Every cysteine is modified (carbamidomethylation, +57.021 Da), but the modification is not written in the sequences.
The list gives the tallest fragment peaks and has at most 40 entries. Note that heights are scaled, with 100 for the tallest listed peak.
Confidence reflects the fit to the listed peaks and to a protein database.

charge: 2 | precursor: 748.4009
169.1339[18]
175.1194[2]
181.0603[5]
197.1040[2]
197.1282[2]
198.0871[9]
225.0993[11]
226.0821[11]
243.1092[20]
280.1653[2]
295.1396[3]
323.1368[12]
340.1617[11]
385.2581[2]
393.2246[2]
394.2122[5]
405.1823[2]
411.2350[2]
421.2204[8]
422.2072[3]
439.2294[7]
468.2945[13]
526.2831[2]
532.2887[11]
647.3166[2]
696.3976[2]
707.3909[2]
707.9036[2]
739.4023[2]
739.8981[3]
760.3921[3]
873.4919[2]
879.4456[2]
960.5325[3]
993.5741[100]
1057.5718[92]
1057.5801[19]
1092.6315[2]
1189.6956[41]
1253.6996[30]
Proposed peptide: QNPVPSLLDM(ox)PIR
Conf.: very high, 99%
Mods: oxidation on M10
Calculated monoisotopic mass: 1494.7864 Da
Share of listed intensity explained: 87%
Cleavages seen: 10 of 12
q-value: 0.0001
Stretches of unproven order: Q1-N2, P11-I12
Fragment annotation: y1 at 175.1194, y3 at 385.2581, y4 at 532.2887, y5 at 647.3166, y6 at 760.3921, y7 at 873.4919, y8 at 960.5325, y9 at 1057.5718, y11 at 1253.6996, b2 at 243.1092, b3 at 340.1617, b4 at 439.2294, y4-CH4SO at 468.2945, y9-CH4SO at 993.5741, y11-CH4SO at 1189.6956, b2-H2O at 225.0993, b2-NH3 at 226.0821, b3-NH3 at 323.1368, b4-H2O at 421.2204, b4-NH3 at 422.2072, a4 at 411.2350, precursor-H2O^2 at 739.4023, precursor-NH3^2 at 739.8981, internal PV-CO at 169.1339, internal PV at 197.1282

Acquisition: Species in the dataset: Spodoptera frugiperda and Trichoplusia ni. Recorded for this sample: strain: High Five; material: cells; extract: tryptic peptides, high pH reversed-phase prefractionated; method: MaxQuant Andromeda peak list, HCD FTMS. Digestion enzyme: trypsin. Note that fragments of known charge are reported as if singly charged.